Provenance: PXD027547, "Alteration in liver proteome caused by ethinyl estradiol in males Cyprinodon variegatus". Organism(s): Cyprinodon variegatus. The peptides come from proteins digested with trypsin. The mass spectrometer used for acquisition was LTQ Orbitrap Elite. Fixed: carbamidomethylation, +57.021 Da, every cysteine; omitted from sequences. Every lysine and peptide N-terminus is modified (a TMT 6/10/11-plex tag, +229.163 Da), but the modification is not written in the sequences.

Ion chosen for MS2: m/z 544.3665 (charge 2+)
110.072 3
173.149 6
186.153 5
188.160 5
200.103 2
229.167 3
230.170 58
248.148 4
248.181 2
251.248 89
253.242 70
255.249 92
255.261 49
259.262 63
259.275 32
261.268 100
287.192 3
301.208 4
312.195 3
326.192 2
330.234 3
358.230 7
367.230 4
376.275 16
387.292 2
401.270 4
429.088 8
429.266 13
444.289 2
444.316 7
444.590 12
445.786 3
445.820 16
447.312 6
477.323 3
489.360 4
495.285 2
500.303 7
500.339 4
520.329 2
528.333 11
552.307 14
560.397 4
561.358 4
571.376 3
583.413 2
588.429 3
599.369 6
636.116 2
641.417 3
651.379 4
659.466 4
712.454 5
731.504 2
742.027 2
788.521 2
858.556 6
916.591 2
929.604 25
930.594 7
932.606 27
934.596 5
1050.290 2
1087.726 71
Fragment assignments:
230.170 → whole tag
287.192 → b1
376.275 → y1
401.270 → y6(2+)
489.360 → y2
500.339 → a4
528.333 → b4
560.397 → y3
571.376 → a5
599.369 → b5
712.454 → b6
1087.726 → parent
Best candidate: GLAGALK, 0.85; else other, 0.15
Modifications: only the fixed ones
Elemental formula: C44[13C]8H92N10[15N]2O12
Monoisotopic mass: 1086.7167 Da
Precursor mass error: +1.6 ppm
Matched intensity: 20%
Backbone bonds with an ion: 4 of 6
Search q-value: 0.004
Measured neutral mass: 1086.718 Da